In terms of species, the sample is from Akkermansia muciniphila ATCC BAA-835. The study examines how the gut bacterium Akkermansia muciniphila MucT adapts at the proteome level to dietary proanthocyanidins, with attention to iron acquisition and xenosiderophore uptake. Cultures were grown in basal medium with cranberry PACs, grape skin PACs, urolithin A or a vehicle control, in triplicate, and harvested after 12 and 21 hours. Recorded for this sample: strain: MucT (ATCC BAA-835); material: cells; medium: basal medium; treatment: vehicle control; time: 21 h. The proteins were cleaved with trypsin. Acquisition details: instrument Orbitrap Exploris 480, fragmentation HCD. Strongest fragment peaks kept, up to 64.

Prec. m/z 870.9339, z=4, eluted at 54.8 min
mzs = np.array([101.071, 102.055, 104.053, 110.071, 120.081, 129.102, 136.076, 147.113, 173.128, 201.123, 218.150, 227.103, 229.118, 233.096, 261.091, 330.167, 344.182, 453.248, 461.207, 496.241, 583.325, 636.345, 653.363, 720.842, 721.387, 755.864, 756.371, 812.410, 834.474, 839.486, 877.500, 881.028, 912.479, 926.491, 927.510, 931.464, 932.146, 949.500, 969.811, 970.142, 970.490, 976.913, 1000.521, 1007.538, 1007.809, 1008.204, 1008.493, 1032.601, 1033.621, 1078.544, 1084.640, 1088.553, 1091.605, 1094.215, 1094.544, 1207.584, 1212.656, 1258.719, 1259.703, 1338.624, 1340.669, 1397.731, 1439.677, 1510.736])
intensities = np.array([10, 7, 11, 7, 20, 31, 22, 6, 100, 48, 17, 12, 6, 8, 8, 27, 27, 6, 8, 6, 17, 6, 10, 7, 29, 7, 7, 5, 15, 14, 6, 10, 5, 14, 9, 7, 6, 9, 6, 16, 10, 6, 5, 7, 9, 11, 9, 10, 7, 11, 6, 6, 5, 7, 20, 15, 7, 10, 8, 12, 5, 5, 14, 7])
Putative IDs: {"TVEMLDGVQARLVGAMGELATMEEDLPKYDAK": "99%"}
Chemical formula: C149H246N38O51S3
Bond coverage: 17 of 31
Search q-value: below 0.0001
Protein match: Corrinoid adenosyltransferase (Amuc_0913, B2UQL0)
Position in protein: 53-84
Neutral mass: 3479.706 Da
Order not fixed by the main ion series: T1-V2, G7-E18, P27-K28, Y29-D30
Peak identities: 173.13 -> a2 | 201.12 -> b2 | 129.10 -> y1-H2O | 721.39 -> y6 | 330.17 -> b3 | 136.08 -> Imm-Y | 1094.54 -> y30^3+ M+1 | 218.15 -> y2 | 970.14 -> y27^3+ M+1 | 834.47 -> y7 | 1207.58 -> y10 | 1439.68 -> y12 | 1338.62 -> y11 | 104.05 -> Imm-M | 1078.54 -> y9 | 101.07 -> Imm-Q | 949.50 -> y8 | 233.10 -> int. TM | 461.21 -> b4 | 261.09 -> int. EM | 102.06 -> Imm-E | 931.46 -> y26^3+ | 1094.22 -> y30^3+ | 756.37 -> y13^2+ M+1 | 755.86 -> y13^2+ | 147.11 -> y1 | 229.12 -> int. VE | 496.24 -> y4 | 969.81 -> y27^3+ | 812.41 -> y14^2+